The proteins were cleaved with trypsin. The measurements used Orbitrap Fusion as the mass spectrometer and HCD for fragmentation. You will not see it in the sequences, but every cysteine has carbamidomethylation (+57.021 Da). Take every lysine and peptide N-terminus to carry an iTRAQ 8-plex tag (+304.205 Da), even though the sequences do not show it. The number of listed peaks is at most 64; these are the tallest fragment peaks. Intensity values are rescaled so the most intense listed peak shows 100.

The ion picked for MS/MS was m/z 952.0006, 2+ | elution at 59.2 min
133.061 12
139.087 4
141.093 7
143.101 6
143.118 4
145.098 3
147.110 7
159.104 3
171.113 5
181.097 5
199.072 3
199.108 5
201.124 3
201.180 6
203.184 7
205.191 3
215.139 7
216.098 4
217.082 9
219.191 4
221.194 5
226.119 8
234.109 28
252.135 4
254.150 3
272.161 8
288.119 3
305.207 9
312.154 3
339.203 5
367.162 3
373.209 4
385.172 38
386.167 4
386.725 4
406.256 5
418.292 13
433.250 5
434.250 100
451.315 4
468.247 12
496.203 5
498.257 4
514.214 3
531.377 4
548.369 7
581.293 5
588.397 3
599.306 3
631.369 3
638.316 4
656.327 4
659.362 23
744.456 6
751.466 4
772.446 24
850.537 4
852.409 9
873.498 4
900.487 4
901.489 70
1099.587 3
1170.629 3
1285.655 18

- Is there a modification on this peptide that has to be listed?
  Negative.

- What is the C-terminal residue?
  N (asparagine).

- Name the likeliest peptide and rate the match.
  EPQIEPTADLTGITN (0.99)

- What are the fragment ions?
  133.06 (y1), 143.12 (int(GI-CO)), 171.11 (int(GI)), 181.10 (int(PT-H2O)), 199.11 (int(PT)), 215.14 (int(LT)), 216.10 (y2-H2O), 217.08 (y2-NH3), 226.12 (int(PQ)), 234.11 (y2), 254.15 (int(LTG-H2O)), 272.16 (int(LTG)), 288.12 (int(TAD)), 339.20 (int(PQI)), 373.21 (int(TGIT)), 385.17 (int(PTAD)), 406.26 (a1), 434.25 (b1), 498.26 (int(PTADL)), 631.37 (a3), 659.36 (b3), 744.46 (a4), 772.45 (b4), 873.50 (a5), 901.49 (b5), 1099.59 (b7), 1170.63 (b8), 1285.66 (b9)